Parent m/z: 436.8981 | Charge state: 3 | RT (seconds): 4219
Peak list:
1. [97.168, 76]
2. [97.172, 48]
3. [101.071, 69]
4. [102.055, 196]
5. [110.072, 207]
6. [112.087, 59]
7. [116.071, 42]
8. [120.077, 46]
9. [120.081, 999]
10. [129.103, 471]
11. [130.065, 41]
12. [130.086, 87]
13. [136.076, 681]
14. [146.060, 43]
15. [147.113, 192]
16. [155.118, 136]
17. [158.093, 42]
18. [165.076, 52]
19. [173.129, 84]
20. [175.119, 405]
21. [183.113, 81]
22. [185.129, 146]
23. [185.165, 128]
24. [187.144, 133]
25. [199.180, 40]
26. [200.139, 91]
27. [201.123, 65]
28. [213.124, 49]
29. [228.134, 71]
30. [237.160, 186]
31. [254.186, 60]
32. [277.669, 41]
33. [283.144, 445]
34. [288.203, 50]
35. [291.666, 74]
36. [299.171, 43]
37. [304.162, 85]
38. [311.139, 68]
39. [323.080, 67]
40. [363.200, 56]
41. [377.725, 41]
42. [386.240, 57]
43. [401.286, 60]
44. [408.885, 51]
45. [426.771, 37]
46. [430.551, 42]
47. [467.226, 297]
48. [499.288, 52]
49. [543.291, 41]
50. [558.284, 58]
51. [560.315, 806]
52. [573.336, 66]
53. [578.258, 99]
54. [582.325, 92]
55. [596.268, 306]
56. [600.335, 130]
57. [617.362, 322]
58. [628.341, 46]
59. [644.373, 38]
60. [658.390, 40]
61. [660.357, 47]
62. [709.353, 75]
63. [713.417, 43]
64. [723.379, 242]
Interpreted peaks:
175.119 → y1+
304.162 → y2+
467.226 → y3+
596.268 → y4+
709.353 → y5+
499.288 → b4+
600.335 → b5+
713.417 → b6+
158.093 → y1-NH3+
578.258 → y4-H2O+
582.325 → b5-H2O+
291.666 → b5-H2O++
101.071 → immonium Q
102.055 → immonium E
112.087 → immonium R-NH3
136.076 → immonium Y
Assignment: KLQETLEYER (confident)
Modifications: none; Elemental formula: C57H93N15O20; Monoisotopic mass: 1307.6721 Da; Precursor mass error: +0.3 ppm; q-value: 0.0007; Neutral mass: 1307.672 Da; Order not shown by the fragments: K1-E4

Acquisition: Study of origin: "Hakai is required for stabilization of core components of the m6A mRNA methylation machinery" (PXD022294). The sample was obtained from Drosophila melanogaster. Experimental condition: strain: S2R+; material: cells; genotype: control knockdown (lacZ dsRNA). Cleavage enzyme: trypsin. The peptide ions were fragmented by HCD; the mass spectrometer was Q Exactive Plus.